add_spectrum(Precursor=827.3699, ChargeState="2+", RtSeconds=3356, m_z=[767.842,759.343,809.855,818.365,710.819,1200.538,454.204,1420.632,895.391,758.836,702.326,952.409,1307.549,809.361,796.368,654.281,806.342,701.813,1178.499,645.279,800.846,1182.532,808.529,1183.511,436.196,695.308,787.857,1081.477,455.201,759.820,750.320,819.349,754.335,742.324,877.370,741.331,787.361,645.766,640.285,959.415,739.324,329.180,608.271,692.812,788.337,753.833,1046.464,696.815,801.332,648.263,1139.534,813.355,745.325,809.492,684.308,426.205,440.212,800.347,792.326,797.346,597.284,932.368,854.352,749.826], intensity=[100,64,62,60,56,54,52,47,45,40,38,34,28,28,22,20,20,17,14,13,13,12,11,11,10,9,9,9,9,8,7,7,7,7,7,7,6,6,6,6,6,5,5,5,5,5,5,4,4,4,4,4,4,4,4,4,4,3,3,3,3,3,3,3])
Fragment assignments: 702.33 -> y6 | 759.34 -> y7 | 959.42 -> y9 | 1046.46 -> y10 | 1200.54 -> y12 | 454.20 -> b5 | 608.27 -> b7 | 695.31 -> b8 | 895.39 -> b10 | 952.41 -> b11 | 1178.50 -> b13 | 1307.55 -> b14 | 654.28 -> b14++ | 1420.63 -> b15 | 710.82 -> b15++ | 767.84 -> b16++ | 329.18 -> y3-H2O | 741.33 -> y7-H2O | 742.32 -> y7-NH3 | 813.36 -> y8-NH3 | 1182.53 -> y12-H2O | 1183.51 -> y12-NH3 | 739.32 -> y15-H2O++ | 436.20 -> b5-H2O | 806.34 -> b9-H2O | 877.37 -> b10-H2O | 645.28 -> b14-H2O++ | 701.81 -> b15-H2O++ | 758.84 -> b16-H2O++ | 818.37 -> precursor-H2O++
Proposed peptide: SAHGTPGSEAGPEELNT
Confidence in the match: 0.99
Next best: none close
Modified residues: none
Molecular formula: C67H104N20O29
Intensity explained: 74%
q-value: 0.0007
Residues the ladder does not order: S1-T5, P6-G7, E9-A10, P12-E13

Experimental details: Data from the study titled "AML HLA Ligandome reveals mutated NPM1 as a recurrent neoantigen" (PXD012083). This sample is of Homo sapiens origin. Cell lysis, HLA class I capture with W6/32 or HLA-DR capture with L243 on Protein A Sepharose, acetic acid elution, MWCO filtration, C18 StageTip desalting; nanoLC-MS/MS on in-house C18 columns, Orbitrap Elite (patients) or Fusion Lumos (cell lines). Sample conditions: material: peripheral blood mononuclear cells; clinical group: acute myeloid leukemia; extract: HLA-bound peptides (immunoprecipitation). Digestion protocol: none (no protease). The method of fragmentation was CID.